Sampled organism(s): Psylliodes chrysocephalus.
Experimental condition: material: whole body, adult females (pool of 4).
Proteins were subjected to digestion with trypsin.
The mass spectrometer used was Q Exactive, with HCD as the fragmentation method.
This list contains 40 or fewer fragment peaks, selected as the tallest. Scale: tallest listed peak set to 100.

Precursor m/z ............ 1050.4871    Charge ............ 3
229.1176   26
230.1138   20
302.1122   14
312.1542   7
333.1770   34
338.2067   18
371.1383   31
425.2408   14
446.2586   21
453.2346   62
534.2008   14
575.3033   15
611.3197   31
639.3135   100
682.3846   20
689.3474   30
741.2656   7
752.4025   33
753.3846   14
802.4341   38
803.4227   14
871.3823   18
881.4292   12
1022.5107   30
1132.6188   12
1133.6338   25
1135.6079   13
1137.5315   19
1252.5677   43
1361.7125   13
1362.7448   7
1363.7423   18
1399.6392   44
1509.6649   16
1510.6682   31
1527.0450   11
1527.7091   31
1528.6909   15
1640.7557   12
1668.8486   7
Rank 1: (pyro)-QLLDWLEEQENQIQFDDGYLNELGEK [99%]
Modified residues: cyclisation to pyroglutamate on the N-terminus
Elemental formula: C140H205N33O50
Calculated monoisotopic mass: 3148.4513 Da
Mass error: -3.8 ppm
Intensity explained: 72%
Taxon: Psylliodes chrysocephalus
Neutral mass: 3148.439 Da
Residues whose order the peaks leave open: Q1-L3, E8-Q12, G18-Y19, G24-K26
Marked peaks:
mz,ion
639.3135,b5
453.2346,b4
1399.6392,y12
1252.5677,y11
802.4341,y7
333.1770,y3
752.4025,b6
1510.6682,y13-NH3
611.3197,a5
1527.7091,y13
689.3474,y6
1022.5107,y9
229.1176,int. LD
446.2586,y4
1137.5315,y10
338.2067,b3
1509.6649,b12
575.3033,y5
302.1122,int. DW
425.2408,a4
881.4292,b7
1640.7557,y14